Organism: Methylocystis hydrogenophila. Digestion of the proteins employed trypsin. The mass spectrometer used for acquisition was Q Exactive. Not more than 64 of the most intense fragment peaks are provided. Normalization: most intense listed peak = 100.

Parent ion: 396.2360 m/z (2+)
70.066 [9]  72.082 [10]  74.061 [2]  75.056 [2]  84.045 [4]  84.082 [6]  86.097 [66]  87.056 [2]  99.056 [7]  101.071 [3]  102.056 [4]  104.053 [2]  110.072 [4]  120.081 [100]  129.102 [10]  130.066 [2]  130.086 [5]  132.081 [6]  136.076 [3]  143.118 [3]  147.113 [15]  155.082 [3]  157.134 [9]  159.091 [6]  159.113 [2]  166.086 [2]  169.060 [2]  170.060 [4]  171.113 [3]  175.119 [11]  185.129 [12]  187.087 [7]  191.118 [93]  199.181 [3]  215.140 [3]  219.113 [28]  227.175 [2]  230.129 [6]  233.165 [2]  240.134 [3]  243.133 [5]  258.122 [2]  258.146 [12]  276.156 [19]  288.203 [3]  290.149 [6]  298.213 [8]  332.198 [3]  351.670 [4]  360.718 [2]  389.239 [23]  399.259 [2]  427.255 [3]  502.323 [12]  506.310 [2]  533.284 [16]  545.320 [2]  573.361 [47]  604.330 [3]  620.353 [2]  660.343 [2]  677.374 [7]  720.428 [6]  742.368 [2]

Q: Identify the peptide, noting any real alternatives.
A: AFAIIEK (secure, 99%)

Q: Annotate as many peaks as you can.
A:
| m/z | ion |
|---|---|
| 120.08 | immonium F |
| 191.12 | a(2) |
| 86.10 | immonium L/I |
| 573.36 | y(5) |
| 219.11 | b(2) |
| 389.24 | y(3) |
| 276.16 | y(2) |
| 147.11 | y(1) |
| 258.15 | y(2)-18 |
| 185.13 | internal-AI |
| 502.32 | y(4) |
| 129.10 | y(1)-18 |
| 157.13 | internal-AI-28 |
| 298.21 | internal-AII |
| 84.08 | immonium K-17 |
| 290.15 | b(3) |
| 720.43 | y(6) |
| 243.13 | internal-IE |
| 130.09 | y(1)-17 |
| 102.06 | immonium E |
| 84.05 | immonium E-18 |
| 427.26 | internal-AIIE |
| 332.20 | internal-FAI |
| 199.18 | internal-II-28 |
| 215.14 | internal-IE-28 |
| 360.72 | y(6)^2 |
| 227.18 | internal-II |

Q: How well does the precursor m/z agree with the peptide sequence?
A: Calculation gives m/z 396.2367, hence an error of -1.8 ppm.

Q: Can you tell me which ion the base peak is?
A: The m/z 120.081 peak is immonium F, meaning the immonium ion of phenylalanine.